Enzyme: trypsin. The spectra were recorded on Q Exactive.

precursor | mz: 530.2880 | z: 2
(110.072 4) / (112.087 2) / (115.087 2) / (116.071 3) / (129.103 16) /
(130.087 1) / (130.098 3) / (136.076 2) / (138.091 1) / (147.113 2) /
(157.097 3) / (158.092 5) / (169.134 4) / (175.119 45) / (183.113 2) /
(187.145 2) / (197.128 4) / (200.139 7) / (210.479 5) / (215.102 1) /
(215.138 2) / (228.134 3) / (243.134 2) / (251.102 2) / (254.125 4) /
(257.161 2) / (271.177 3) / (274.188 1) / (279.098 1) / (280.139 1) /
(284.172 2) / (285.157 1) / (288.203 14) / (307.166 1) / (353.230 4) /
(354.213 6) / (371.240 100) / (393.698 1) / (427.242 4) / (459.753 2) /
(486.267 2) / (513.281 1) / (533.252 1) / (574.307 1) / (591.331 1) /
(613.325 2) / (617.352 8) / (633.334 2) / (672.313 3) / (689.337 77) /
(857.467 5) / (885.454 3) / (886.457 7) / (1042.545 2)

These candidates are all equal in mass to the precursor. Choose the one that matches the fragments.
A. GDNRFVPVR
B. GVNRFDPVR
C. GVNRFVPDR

The answer is B. b and y ions with a match: 6 for A, 11 for B and 7 for C.

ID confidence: 99%
Fragment annotation:
175.119 → y1
274.188 → y2
371.240 → y3
486.267 → y4
633.334 → y5
157.097 → b2
427.242 → b4
574.307 → b5
689.337 → b6
393.698 → b7^2
885.454 → b8
158.092 → y1-NH3
257.161 → y2-NH3
353.230 → y3-H2O
354.213 → y3-NH3
886.457 → y7-NH3
672.313 → b6-NH3
129.103 → a2
857.467 → a8
169.134 → internal PV-CO
197.128 → internal PV
112.087 → imm. R-NH3